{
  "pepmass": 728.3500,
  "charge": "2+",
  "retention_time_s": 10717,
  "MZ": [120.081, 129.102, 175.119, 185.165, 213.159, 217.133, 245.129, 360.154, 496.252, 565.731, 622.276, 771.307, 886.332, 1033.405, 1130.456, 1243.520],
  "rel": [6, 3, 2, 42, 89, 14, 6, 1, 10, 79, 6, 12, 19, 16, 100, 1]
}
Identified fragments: 175.12 = y1, 496.25 = y4, 771.31 = y6, 886.33 = y7, 1033.41 = y8, 1130.46 = y9, 565.73 = y9++, 622.28 = y10++, 213.16 = b2, 185.17 = a2, 217.13 = internal PF-CO, 245.13 = internal PF, 360.15 = internal PFD, 120.08 = immonium F
Top candidate: VLIPFDC(+57.02)DSFSR (confidence 99%)
PTMs: carbamidomethylation on C7
Elemental formula: C65H98N16O20S
Theoretical neutral mass: 1454.6864 Da
Error: -0.7 ppm
Share of listed intensity explained: 99%
Bond coverage: 7 of 11
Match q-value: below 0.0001
Protein: ParA family protein (PP_5070, Q88CW0)
Protein's organism: Pseudomonas putida

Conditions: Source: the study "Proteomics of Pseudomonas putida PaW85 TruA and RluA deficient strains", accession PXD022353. The origin of the sample is Pseudomonas putida KT2440. Recorded for this sample: strain: PaW85 (KT2440 isogenic); material: whole cells; genotype: wild type; medium: M9 glucose + casamino acids; time: mid-log phase. The sample was digested using trypsin. Instrument | LTQ Orbitrap XL.